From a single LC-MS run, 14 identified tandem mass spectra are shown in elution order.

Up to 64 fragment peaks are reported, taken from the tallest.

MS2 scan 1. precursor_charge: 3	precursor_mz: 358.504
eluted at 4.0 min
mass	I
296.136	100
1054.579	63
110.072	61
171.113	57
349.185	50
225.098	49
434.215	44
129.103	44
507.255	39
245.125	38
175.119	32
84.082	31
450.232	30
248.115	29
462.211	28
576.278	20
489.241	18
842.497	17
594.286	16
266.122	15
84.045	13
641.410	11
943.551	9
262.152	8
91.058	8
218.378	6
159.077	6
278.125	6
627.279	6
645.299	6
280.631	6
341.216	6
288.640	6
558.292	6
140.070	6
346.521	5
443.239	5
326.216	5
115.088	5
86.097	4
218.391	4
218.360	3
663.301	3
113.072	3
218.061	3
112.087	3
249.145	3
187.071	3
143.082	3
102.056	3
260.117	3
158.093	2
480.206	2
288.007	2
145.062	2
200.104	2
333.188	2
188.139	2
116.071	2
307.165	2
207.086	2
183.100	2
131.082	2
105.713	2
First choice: HSAPSSGTSSR (0.99)
Matched peaks:
m/z 175.119: y(1)
m/z 262.152: y(2)
m/z 349.185: y(3)
m/z 450.232: y(4)
m/z 507.255: y(5)
m/z 594.286: y(6)
m/z 225.098: b(2)
m/z 296.136: b(3)
m/z 158.093: y(1)-17
m/z 245.125: y(2)-17
m/z 489.241: y(5)-18
m/z 576.278: y(6)-18
m/z 288.640: y(6)-18^2
m/z 663.301: y(7)-18
m/z 207.086: b(2)-18
m/z 278.125: b(3)-18
m/z 462.211: b(5)-18
m/z 131.082: int(SA-28)
m/z 145.062: int(SG)
m/z 159.077: int(SA)
m/z 110.072: immonium H
m/z 112.087: immonium R-17

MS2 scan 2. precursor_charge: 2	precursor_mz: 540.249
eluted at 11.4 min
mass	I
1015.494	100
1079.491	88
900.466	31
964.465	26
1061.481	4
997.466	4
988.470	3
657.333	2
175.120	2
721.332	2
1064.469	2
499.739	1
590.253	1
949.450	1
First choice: DSRSGSPM[Oxidation]AR (0.90)
Matched peaks:
m/z 175.120: y(1)
m/z 721.332: y(7)
m/z 964.465: y(9)
m/z 590.253: b(6)
m/z 657.333: y(7)-64
m/z 900.466: y(9)-64
m/z 1079.491: precursor

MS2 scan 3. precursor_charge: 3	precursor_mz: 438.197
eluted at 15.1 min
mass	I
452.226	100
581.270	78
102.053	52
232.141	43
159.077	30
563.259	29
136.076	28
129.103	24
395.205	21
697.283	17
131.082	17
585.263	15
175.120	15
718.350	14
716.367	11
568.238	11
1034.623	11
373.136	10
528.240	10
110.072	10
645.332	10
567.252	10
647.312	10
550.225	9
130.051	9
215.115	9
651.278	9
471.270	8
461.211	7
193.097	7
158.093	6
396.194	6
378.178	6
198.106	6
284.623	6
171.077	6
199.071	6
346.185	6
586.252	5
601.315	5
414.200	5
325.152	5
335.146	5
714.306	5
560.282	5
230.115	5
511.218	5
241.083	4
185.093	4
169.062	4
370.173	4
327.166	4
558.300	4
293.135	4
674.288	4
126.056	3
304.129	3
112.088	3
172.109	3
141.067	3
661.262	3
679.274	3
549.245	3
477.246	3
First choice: ESKSNGEEGYGR (0.90)
Matched peaks:
m/z 175.120: y(1)
m/z 232.141: y(2)
m/z 395.205: y(3)
m/z 198.106: y(3)^2
m/z 452.226: y(4)
m/z 581.270: y(5)
m/z 158.093: y(1)-17
m/z 215.115: y(2)-17
m/z 378.178: y(3)-17
m/z 563.259: y(5)-18
m/z 199.071: b(2)-18
m/z 327.166: b(3)-18
m/z 414.200: b(4)-18
m/z 528.240: b(5)-18
m/z 585.263: b(6)-18
m/z 586.252: b(6)-17
m/z 293.135: b(6)-18^2
m/z 714.306: b(7)-18
m/z 373.136: int(GEEG)
m/z 112.088: immonium R-17
m/z 136.076: immonium Y

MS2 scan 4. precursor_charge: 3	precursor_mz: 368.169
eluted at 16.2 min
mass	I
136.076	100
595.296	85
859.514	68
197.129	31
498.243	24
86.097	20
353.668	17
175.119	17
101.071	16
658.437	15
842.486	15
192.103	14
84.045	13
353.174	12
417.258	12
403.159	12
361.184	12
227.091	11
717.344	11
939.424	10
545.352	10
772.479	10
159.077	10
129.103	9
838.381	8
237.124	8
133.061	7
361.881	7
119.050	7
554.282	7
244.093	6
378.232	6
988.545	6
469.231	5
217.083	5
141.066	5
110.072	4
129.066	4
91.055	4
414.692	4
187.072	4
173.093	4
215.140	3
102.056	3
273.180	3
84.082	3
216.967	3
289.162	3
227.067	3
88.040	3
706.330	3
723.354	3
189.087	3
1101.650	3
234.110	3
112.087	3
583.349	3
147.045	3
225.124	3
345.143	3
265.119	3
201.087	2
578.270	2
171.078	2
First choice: YTDQPHADR (0.99)
Matched peaks:
m/z 175.119: y(1)
m/z 361.184: y(3)
m/z 498.243: y(4)
m/z 595.296: y(5)
m/z 723.354: y(6)
m/z 838.381: y(7)
m/z 939.424: y(8)
m/z 265.119: b(2)
m/z 578.270: y(5)-17
m/z 706.330: y(6)-17
m/z 353.174: y(6)-18^2
m/z 353.668: y(6)-17^2
m/z 237.124: a(2)
m/z 159.077: int(AD-28)
m/z 187.072: int(AD)
m/z 189.087: int(TD-28)
m/z 217.083: int(TD)
m/z 244.093: int(DQ)
m/z 345.143: int(TDQ)
m/z 84.045: immonium Q-17
m/z 88.040: immonium D
m/z 101.071: immonium Q
m/z 110.072: immonium H
m/z 112.087: immonium R-17
m/z 136.076: immonium Y
Another precursor seems to contribute: ELSNLKKNR/3 at m/z 367.88, with y(2) 289.162, y(3) 417.258, y(4) 545.352, y(5) 658.437, y(6) 772.479, y(7) 859.514

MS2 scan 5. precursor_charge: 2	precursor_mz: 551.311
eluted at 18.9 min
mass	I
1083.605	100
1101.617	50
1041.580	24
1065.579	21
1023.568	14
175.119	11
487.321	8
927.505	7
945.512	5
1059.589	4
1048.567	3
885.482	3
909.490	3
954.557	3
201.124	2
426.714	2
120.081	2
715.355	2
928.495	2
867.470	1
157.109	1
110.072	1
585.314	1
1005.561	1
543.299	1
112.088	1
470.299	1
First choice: EVASIDRRR (0.90)
Matched peaks:
m/z 175.119: y(1)
m/z 487.321: y(3)
m/z 927.505: b(8)
m/z 157.109: y(1)-18
m/z 470.299: y(3)-17
m/z 585.314: y(4)-17
m/z 954.557: y(8)-18
m/z 909.490: b(8)-18
m/z 201.124: a(2)
m/z 1101.617: precursor
m/z 112.088: immonium R-17

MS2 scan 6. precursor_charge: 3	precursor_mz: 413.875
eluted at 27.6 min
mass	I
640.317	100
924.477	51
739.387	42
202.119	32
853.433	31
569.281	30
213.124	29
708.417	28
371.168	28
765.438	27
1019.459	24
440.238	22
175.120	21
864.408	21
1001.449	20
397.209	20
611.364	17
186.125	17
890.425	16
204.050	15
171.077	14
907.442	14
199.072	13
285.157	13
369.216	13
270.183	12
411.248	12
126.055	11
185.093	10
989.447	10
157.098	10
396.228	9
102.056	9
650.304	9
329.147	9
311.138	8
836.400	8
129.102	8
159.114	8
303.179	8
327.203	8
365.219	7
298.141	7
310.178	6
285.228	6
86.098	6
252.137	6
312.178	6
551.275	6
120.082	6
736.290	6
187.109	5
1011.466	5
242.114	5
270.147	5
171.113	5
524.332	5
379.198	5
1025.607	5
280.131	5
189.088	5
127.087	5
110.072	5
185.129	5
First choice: ESVANVAEHQR (0.99)
Matched peaks:
m/z 175.120: y(1)
m/z 303.179: y(2)
m/z 440.238: y(3)
m/z 569.281: y(4)
m/z 640.317: y(5)
m/z 739.387: y(6)
m/z 853.433: y(7)
m/z 551.275: y(4)-18
m/z 836.400: y(7)-17
m/z 907.442: y(8)-17
m/z 199.072: b(2)-18
m/z 298.141: b(3)-18
m/z 102.056: a(1)
m/z 189.088: a(2)
m/z 285.157: int(VAN)
m/z 110.072: immonium H

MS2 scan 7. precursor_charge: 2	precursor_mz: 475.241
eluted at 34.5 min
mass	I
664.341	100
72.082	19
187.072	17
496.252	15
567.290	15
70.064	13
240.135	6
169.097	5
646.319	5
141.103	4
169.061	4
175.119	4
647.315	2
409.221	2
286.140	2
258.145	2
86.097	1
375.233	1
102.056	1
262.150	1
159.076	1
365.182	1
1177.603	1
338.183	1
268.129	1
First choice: EGVPASAYR (0.99)
Matched peaks:
m/z 175.119: y(1)
m/z 338.183: y(2)
m/z 409.221: y(3)
m/z 496.252: y(4)
m/z 567.290: y(5)
m/z 664.341: y(6)
m/z 187.072: b(2)
m/z 286.140: b(3)
m/z 647.315: y(6)-17
m/z 169.061: b(2)-18
m/z 268.129: b(3)-18
m/z 365.182: b(4)-18
m/z 102.056: a(1)
m/z 159.076: a(2)
m/z 258.145: a(3)
m/z 141.103: int(PA-28)
m/z 169.097: int(PA)
m/z 70.064: immonium P
m/z 72.082: immonium V

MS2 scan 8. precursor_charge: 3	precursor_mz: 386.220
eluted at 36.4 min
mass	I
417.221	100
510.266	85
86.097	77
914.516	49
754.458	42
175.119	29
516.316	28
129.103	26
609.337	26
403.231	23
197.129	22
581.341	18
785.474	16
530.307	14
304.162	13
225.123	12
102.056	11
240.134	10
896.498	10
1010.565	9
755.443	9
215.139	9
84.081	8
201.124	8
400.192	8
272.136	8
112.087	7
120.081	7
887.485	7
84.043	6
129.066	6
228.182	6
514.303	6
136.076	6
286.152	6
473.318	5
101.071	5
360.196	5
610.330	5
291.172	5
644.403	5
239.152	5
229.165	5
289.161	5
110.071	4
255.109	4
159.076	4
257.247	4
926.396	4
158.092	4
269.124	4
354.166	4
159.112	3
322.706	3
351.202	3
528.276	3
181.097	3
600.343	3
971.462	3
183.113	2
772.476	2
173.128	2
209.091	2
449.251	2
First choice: EIERVIGANR (0.99)
Matched peaks:
m/z 175.119: y(1)
m/z 289.161: y(2)
m/z 360.196: y(3)
m/z 417.221: y(4)
m/z 530.307: y(5)
m/z 785.474: y(7)
m/z 914.516: y(8)
m/z 514.303: y(9)^2
m/z 528.276: b(4)
m/z 158.092: y(1)-17
m/z 272.136: y(2)-17
m/z 400.192: y(4)-17
m/z 896.498: y(8)-18
m/z 449.251: y(8)-17^2
m/z 1010.565: y(9)-17
m/z 225.123: b(2)-18
m/z 354.166: b(3)-18
m/z 510.266: b(4)-18
m/z 609.337: b(5)-18
m/z 102.056: a(1)
m/z 215.139: a(2)
m/z 101.071: int(GA-28)
m/z 129.066: int(GA)
m/z 286.152: int(ER)
m/z 86.097: immonium L/I
m/z 112.087: immonium R-17

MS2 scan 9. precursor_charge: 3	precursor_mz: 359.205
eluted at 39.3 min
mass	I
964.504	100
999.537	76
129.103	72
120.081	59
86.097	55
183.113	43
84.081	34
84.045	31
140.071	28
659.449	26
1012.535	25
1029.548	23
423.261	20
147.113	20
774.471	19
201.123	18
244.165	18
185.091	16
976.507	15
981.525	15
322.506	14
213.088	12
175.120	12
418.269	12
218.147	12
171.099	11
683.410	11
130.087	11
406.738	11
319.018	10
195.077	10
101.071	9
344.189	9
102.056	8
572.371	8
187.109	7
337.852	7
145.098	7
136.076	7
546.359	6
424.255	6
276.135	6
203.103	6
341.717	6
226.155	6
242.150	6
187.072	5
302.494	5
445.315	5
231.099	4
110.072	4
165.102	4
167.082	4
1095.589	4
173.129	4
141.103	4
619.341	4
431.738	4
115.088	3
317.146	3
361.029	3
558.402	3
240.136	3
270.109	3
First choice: ETADLKSLAK (0.99)
Matched peaks:
m/z 147.113: y(1)
m/z 218.147: y(2)
m/z 418.269: y(4)
m/z 546.359: y(5)
m/z 659.449: y(6)
m/z 774.471: y(7)
m/z 423.261: y(8)^2
m/z 231.099: b(2)
m/z 129.103: y(1)-18
m/z 130.087: y(1)-17
m/z 201.123: y(2)-17
m/z 213.088: b(2)-18
m/z 102.056: a(1)
m/z 203.103: a(2)
m/z 84.045: immonium E-18
m/z 84.081: immonium K-17
m/z 86.097: immonium L/I

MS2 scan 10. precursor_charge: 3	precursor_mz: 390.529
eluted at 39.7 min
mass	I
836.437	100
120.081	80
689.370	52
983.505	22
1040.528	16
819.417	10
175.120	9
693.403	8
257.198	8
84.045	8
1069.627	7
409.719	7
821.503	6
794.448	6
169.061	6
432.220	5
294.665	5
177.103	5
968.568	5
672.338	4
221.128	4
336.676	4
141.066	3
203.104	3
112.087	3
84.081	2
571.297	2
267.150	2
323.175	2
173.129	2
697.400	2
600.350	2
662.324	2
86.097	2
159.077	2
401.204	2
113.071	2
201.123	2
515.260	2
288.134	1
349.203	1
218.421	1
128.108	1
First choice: EGFFTRQER (0.99)
Matched peaks:
m/z 175.120: y(1)
m/z 432.220: y(3)
m/z 294.665: y(4)^2
m/z 689.370: y(5)
m/z 836.437: y(6)
m/z 983.505: y(7)
m/z 1040.528: y(8)
m/z 571.297: y(4)-17
m/z 672.338: y(5)-17
m/z 336.676: y(5)-17^2
m/z 819.417: y(6)-17
m/z 409.719: y(6)-18^2
m/z 169.061: b(2)-18
m/z 159.077: a(2)
m/z 515.260: int(TRQE)
m/z 84.045: immonium E-18
m/z 112.087: immonium R-17
m/z 120.081: immonium F

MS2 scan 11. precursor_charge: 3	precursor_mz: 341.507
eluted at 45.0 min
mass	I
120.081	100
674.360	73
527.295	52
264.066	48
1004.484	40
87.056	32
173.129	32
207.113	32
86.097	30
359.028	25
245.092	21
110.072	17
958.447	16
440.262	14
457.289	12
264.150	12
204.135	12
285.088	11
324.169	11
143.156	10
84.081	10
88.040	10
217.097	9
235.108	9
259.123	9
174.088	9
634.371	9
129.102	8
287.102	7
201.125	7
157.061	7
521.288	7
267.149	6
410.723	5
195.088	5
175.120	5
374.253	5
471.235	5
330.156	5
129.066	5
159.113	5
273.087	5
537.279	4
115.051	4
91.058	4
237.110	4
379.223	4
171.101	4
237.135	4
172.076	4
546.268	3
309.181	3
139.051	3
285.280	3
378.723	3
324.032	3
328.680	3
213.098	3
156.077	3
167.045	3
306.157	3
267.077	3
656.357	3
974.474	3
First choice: NSFFSVHGK (0.99)
Matched peaks:
m/z 204.135: y(2)
m/z 171.101: y(3)^2
m/z 440.262: y(4)
m/z 527.295: y(5)
m/z 264.150: y(5)^2
m/z 674.360: y(6)
m/z 129.102: y(1)-18
m/z 324.169: y(3)-17
m/z 656.357: y(6)-18
m/z 328.680: y(6)-18^2
m/z 87.056: a(1)
m/z 174.088: a(2)
m/z 195.088: int(HG)
m/z 207.113: int(SF-28)
m/z 217.097: int(SF-18)
m/z 235.108: int(SF)
m/z 237.135: int(VH)
m/z 471.235: int(FSVH)
m/z 84.081: immonium K-17
m/z 110.072: immonium H
m/z 120.081: immonium F

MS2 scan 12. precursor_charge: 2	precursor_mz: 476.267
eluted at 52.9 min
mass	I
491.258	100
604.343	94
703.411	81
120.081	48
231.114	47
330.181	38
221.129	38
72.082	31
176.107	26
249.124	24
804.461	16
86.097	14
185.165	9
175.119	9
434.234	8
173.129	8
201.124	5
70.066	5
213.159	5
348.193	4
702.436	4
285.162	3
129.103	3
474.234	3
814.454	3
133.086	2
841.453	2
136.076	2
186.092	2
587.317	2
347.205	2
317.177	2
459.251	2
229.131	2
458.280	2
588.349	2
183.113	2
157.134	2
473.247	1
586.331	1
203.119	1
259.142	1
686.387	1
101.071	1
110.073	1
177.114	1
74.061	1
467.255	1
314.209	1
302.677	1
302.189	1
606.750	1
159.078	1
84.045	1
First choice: FTVLGSTAR (0.99)
Matched peaks:
m/z 175.119: y(1)
m/z 347.205: y(3)
m/z 434.234: y(4)
m/z 491.258: y(5)
m/z 604.343: y(6)
m/z 302.677: y(6)^2
m/z 703.411: y(7)
m/z 804.461: y(8)
m/z 249.124: b(2)
m/z 348.193: b(3)
m/z 229.131: y(2)-17
m/z 473.247: y(5)-18
m/z 474.234: y(5)-17
m/z 586.331: y(6)-18
m/z 686.387: y(7)-17
m/z 231.114: b(2)-18
m/z 330.181: b(3)-18
m/z 587.317: b(6)-18
m/z 221.129: a(2)
m/z 173.129: int(TV-28)
m/z 183.113: int(TV-18)
m/z 185.165: int(VL-28)
m/z 201.124: int(TV)
m/z 213.159: int(VL)
m/z 314.209: int(TVL)
m/z 72.082: immonium V
m/z 74.061: immonium T
m/z 86.097: immonium L/I
m/z 120.081: immonium F

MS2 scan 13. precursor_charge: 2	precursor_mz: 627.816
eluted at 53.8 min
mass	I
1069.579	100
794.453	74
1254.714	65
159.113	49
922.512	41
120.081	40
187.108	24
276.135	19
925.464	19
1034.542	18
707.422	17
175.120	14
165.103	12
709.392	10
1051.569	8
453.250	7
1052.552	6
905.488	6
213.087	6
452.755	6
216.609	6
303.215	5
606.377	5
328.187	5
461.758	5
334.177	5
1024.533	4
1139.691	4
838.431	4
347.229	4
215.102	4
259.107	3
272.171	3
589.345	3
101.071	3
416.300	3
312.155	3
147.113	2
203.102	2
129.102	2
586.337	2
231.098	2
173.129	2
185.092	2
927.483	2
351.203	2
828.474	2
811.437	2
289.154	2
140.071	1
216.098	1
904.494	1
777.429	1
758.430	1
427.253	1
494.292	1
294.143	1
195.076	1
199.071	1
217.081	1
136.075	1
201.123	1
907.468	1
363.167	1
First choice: ETVSESQFSLK (0.99)
Matched peaks:
m/z 147.113: y(1)
m/z 347.229: y(3)
m/z 494.292: y(4)
m/z 709.392: y(6)
m/z 838.431: y(7)
m/z 925.464: y(8)
m/z 1024.533: y(9)
m/z 231.098: b(2)
m/z 129.102: y(1)-18
m/z 213.087: b(2)-18
m/z 312.155: b(3)-18
m/z 203.102: a(2)
m/z 101.071: immonium Q
m/z 120.081: immonium F

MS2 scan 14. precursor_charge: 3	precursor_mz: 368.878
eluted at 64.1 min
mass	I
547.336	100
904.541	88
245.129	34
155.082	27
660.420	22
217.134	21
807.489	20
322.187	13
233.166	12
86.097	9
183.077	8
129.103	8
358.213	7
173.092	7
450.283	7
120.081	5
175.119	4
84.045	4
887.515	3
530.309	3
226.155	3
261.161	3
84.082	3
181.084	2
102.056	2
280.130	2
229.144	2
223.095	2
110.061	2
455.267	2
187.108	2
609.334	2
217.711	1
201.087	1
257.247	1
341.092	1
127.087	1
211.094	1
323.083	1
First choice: EAPFIPKFR (0.99)
Matched peaks:
m/z 175.119: y(1)
m/z 322.187: y(2)
m/z 450.283: y(3)
m/z 547.336: y(4)
m/z 660.420: y(5)
m/z 807.489: y(6)
m/z 904.541: y(7)
m/z 201.087: b(2)
m/z 217.134: y(3)-17^2
m/z 530.309: y(4)-17
m/z 887.515: y(7)-17
m/z 183.077: b(2)-18
m/z 280.130: b(3)-18
m/z 102.056: a(1)
m/z 173.092: a(2)
m/z 226.155: int(PK)
m/z 233.166: int(FI-28)
m/z 245.129: int(PF)
m/z 261.161: int(FI)
m/z 358.213: int(PFI)
m/z 455.267: int(PFIP)
m/z 84.045: immonium E-18
m/z 84.082: immonium K-17
m/z 86.097: immonium L/I
m/z 120.081: immonium F

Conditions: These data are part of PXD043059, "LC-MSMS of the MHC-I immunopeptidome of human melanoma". The sample was prepared from Homo sapiens. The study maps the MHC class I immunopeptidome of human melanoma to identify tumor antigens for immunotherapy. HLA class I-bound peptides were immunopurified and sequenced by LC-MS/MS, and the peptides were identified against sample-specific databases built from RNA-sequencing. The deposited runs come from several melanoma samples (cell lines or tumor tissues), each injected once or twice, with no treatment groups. Sample details: extract: MHC class I immunoprecipitated peptides. Enzyme field: none; sample not digested. Tandem mass spectra were obtained on orbitrap.